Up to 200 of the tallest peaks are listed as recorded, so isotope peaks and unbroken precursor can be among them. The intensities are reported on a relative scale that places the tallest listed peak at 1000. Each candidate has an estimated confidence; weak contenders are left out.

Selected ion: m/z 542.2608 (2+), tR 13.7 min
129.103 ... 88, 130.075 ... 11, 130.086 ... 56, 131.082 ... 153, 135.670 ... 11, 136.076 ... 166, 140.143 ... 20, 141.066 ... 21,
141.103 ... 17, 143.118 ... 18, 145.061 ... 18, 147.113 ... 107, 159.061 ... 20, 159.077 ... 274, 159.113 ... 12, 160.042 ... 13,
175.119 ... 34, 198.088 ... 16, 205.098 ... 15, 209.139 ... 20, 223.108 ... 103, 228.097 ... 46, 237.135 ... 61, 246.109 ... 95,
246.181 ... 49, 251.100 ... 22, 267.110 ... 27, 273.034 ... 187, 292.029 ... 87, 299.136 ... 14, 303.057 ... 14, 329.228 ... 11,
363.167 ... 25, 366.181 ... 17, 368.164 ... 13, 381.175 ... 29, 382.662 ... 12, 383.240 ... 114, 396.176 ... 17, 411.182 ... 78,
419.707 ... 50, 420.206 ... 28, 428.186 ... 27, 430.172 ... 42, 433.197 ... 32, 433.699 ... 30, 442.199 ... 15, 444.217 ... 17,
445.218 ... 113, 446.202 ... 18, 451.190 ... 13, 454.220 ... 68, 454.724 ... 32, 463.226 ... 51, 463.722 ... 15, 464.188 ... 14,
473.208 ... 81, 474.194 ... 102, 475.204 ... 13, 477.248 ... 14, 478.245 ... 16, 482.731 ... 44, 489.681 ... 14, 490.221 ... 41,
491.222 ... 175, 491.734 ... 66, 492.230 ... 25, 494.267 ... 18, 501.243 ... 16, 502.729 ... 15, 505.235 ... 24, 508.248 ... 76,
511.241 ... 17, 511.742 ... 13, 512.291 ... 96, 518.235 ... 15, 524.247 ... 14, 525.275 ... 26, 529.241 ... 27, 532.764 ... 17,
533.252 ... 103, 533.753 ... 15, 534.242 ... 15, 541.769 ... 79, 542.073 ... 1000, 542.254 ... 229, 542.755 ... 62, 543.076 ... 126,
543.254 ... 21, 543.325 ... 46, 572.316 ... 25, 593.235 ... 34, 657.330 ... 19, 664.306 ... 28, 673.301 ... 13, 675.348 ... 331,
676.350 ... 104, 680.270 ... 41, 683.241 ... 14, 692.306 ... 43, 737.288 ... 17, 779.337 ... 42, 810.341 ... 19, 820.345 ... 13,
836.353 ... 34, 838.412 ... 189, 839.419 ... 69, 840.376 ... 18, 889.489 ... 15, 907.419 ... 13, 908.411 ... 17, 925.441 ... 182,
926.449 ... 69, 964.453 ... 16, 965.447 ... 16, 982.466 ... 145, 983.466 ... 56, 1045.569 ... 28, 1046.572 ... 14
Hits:
- TGSYYEHVK (very strong, 99%)
Precursor error: +3.5 ppm | Bond coverage: 7 of 8 | Protein: Cyclic GMP-AMP synthase (CGAS, Q8N884) | Residues: 211-219 | Termini: one end was not made by the enzyme
What each peak is:
147.113 → y1
246.181 → y2
383.240 → y3
675.348 → y5
838.412 → y6
419.707 → y6++
925.441 → y7
463.226 → y7++
982.466 → y8
491.734 → y8++
159.077 → b2
246.109 → b3
129.103 → y1-H2O
130.086 → y1-NH3
494.267 → y4-H2O
657.330 → y5-H2O
908.411 → y7-NH3
454.220 → y7-H2O++
964.453 → y8-H2O
965.447 → y8-NH3
482.731 → y8-H2O++
141.066 → b2-H2O
228.097 → b3-H2O
131.082 → a2
533.252 → prec-H2O++
145.061 → int. GS
209.139 → int. HV-CO
237.135 → int. HV
267.110 → int. EH
366.181 → int. EHV
430.172 → int. YEH
529.241 → int. YEHV
593.235 → int. YYEH
136.076 → immonium Y
420.206 → y6++ iso1
454.724 → y7-H2O++ iso1
533.753 → prec-H2O++ iso1
676.350 → y5 iso1
839.419 → y6 iso1
926.449 → y7 iso1
983.466 → y8 iso1

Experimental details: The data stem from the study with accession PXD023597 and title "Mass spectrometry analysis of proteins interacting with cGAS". Sample origin: Homo sapiens. Proteins were proteolysed with trypsin. MS2 spectra: HCD, acquired on LTQ Orbitrap Elite.